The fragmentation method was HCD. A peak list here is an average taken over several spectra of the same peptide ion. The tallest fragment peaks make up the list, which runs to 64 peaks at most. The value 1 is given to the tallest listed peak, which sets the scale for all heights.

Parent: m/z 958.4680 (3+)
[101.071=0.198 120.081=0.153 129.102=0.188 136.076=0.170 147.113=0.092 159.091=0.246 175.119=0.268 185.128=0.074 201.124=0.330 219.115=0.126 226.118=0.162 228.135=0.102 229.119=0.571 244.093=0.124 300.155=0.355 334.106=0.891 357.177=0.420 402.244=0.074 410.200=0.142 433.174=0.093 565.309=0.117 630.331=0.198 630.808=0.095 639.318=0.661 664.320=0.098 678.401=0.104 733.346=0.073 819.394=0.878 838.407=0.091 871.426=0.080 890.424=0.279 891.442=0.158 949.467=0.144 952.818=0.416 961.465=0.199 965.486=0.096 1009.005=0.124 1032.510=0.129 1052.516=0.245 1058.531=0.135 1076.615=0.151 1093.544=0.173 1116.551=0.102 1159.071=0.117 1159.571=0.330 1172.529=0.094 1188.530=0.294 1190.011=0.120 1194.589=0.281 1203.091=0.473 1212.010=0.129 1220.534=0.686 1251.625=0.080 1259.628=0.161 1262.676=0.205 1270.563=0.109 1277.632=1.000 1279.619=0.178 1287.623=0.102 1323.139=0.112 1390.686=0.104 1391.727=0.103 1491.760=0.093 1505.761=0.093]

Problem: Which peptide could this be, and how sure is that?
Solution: VEAWAMNIGC[Carbamidomethyl]HLTIPQSC[Carbamidomethyl]EFQLLR (high, 99%)

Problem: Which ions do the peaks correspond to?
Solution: 101.071 -> immonium Q | 120.081 -> immonium F | 159.091 -> immonium W | 175.119 -> y1+ | 201.124 -> a2+ | 226.118 -> internal PQ | 228.135 -> internal NI | 229.119 -> b2+ | 300.155 -> b3+ | 630.808 -> y10-NH3++ | 639.318 -> y10++ | 733.346 -> b13-H2O++ | 838.407 -> b15-H2O++ | 965.486 -> y7+ | 1052.516 -> y8+ | 1093.544 -> y18++ | 1159.071 -> y19++ | 1194.589 -> y20++ | 1259.628 -> y10-H2O+ | 1277.632 -> y10+ | 1287.623 -> y21++ | 1323.139 -> y22++ | 1491.760 -> y12+

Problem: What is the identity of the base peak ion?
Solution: m/z 1277.632 is y10+: the last 10 residues (PQSCEFQLLR), charge 1+.

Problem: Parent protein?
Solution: Uncharacterized protein YbcN (ybcN, Q47269), residues 123 to 146.